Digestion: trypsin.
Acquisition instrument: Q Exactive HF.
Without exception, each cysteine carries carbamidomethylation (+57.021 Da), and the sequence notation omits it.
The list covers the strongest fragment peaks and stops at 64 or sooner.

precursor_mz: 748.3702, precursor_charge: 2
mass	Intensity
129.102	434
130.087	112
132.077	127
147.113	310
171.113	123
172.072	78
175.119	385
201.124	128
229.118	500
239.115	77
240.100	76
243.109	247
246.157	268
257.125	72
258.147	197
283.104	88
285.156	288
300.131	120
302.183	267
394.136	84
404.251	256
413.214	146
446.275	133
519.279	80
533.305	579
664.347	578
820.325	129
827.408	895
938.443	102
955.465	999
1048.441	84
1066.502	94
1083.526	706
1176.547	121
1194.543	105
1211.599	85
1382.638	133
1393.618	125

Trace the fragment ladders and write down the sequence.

The 2+ precursor ion, m/z 748.3702, has neutral mass 1494.726 Da.

Start at 19.018 (water plus a proton) and follow the y series from the C-terminus:
y1 175.119: +156.101 = R
y2 246.157: +71.038 = A
y4 446.275: +200.118 = tentatively L/I + S, or T + V, order unknown
y5 533.305: +87.030 = S
y6 664.347: +131.042 = M
y7 827.408: +163.061 = Y
y8 955.465: +128.057 = Q
y9 1083.526: +128.061 = Q
Last y -> MH+ (whole peptide): 412.21 = an unread stretch

b-ion ladder, read starting at the N-terminus, from a single proton (1.007):
b2 171.113: +170.106 = tentatively A + V, or G + L/I, order unknown
b3 285.156: +114.043 = N
b4 413.214: +128.058 = Q

Together the steps give <gap 170.106>NQQQYMS<gap 200.118>AR, with each open stretch written as its mass.

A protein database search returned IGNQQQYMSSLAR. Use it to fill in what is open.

170.106 = IG (calculated 170.106)
200.118 = SL (calculated 200.116)
The whole peptide comes to 1494.725 Da, against 1494.726 measured.

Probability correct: 0.99
Matched peaks:
m/z 175.119: y1 +R
m/z 246.157: y2 +A
m/z 446.275: y4 +SL
m/z 533.305: y5 +S
m/z 664.347: y6 +M
m/z 827.408: y7 +Y
m/z 955.465: y8 +Q
m/z 1083.526: y9 +Q
m/z 171.113: b2 +IG
m/z 285.156: b3 +N
m/z 413.214: b4 +Q
m/z 938.443: y8-NH3
m/z 1066.502: y9-NH3
m/z 172.072: int. GN
m/z 201.124: int. SL
m/z 243.109: int. NQ
m/z 257.125: int. QQ
m/z 300.131: int. GNQ